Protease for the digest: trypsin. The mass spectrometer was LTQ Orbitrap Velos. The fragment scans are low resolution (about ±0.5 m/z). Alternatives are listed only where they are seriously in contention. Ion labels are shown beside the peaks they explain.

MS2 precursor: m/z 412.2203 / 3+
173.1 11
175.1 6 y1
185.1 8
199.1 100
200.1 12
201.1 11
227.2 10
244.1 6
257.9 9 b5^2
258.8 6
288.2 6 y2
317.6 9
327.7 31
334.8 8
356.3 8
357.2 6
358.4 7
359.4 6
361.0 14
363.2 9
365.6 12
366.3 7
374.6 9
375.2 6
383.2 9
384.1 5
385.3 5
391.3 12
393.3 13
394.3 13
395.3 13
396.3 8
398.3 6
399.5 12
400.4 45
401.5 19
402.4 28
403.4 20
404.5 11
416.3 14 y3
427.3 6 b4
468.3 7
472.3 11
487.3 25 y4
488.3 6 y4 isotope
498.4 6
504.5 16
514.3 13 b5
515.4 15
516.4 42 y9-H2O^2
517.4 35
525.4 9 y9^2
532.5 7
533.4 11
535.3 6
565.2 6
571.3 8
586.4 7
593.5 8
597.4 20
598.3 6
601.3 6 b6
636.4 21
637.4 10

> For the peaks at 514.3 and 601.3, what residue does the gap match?
The interval measures 87.0 and matches serine (S), residue mass 87.0.

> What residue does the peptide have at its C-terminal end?
Arginine [R].

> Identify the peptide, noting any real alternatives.
GQQLSSFAQLR (near certain)

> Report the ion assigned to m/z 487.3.
The ion observed at m/z 487.3 is y4. It represents the last 4 residues (AQLR), charge 1+.

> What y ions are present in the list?
y1, y2, y3, y4 and y9.

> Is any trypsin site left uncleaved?
None present.